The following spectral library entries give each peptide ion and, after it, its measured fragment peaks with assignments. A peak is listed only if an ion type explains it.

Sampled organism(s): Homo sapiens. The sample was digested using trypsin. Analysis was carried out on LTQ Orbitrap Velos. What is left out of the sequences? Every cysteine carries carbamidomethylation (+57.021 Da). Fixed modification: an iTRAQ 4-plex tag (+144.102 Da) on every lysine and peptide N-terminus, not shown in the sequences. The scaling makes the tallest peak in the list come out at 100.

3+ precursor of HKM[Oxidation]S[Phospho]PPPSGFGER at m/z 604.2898
1) 145.11  23 <whole tag>
2) 175.12  35 <y1>
3) 385.71  81 <b4-H3PO4²⁺>
4) 423.71  45 <y8²⁺>
5) 434.24  33 <b5-H3PO4²⁺>
6) 472.24  34 <y9²⁺>
7) 472.73  14 <y9²⁺ M+1>
8) 571.63  60 <p-H3PO4³⁺>
9) 652.31  13 <y6>
10) 749.36  100 <y7>
11) 770.43  26 <b4-H3PO4>
12) 846.41  74 <y8>
13) 943.46  57 <y9>
Probability correct: 0.99